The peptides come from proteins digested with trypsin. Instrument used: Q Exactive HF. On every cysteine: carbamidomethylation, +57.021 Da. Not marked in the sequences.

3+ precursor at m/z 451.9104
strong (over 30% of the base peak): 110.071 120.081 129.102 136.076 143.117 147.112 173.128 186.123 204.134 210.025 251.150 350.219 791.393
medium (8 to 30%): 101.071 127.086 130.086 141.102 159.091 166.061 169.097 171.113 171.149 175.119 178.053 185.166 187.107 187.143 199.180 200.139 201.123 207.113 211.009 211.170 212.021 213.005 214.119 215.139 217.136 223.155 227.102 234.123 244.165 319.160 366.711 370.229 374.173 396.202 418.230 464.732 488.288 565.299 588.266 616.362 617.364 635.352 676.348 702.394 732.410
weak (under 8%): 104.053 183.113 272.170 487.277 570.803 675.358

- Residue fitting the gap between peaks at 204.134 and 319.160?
  The step is 115.026; aspartate (D) has residue mass 115.027 and matches it.

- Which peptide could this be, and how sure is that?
  NVVLHPEFVDGK
Est. probability: 99%

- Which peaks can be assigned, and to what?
  147.11 -> y1, 204.13 -> y2, 319.16 -> y3, 418.23 -> y4, 565.30 -> y5, 791.39 -> y7, 396.20 -> y7++, 464.73 -> y8++, 570.80 -> y10++, 214.12 -> b2, 129.10 -> y1-H2O, 130.09 -> y1-NH3, 187.11 -> y2-NH3, 186.12 -> a2, 350.22 -> int VLH, 374.17 -> int PEF, 588.27 -> int PEFVD, 110.07 -> H immonium, 120.08 -> F immonium

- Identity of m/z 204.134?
  m/z 204.134 represents y2, namely the last 2 residues (GK), charge 1+.

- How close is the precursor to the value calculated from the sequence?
  Theoretical m/z = 451.9102, thus error = +0.4 ppm.

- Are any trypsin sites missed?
  None were missed.

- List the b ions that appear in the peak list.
  b2.